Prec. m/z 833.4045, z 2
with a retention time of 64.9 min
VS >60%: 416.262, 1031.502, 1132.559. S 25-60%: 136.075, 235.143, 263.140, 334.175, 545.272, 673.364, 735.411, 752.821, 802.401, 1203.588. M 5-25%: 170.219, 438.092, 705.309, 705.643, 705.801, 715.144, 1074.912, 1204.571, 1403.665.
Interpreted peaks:
416.26  y4
673.36  y7
802.40  y8
1031.50  y10
1132.56  y11
1203.59  y12
1403.67  y14
263.14  b2
334.18  b3
235.14  a2
136.08  Imm-Y
Suggested sequence: VYAEATTQEAADGLAR [firm, 99%]
Modifications: none | Elemental formula: C70H112N20O27 | Monoisotopic mass: 1664.8006 Da | Cleavages seen: 8 of 15 | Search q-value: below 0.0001 | Protein's organism: Chlamydomonas reinhardtii | Precursor neutral mass: 1664.794 Da | Stretches of unproven order: V1-Y2, T7-Q8, A10-D12, G13-R16

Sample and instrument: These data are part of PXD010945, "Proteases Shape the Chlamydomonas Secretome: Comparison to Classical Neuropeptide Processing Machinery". The sample was taken from Chlamydomonas reinhardtii. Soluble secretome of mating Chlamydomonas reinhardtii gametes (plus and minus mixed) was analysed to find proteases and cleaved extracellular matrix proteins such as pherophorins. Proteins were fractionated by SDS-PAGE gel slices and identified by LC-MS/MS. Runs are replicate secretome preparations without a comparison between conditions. Sample conditions: material: soluble secretome of mating gametes; extract: SDS-PAGE gel slice, tryptic digest. Proteins were digested with trypsin. Tandem mass spectra were obtained on Orbitrap Fusion.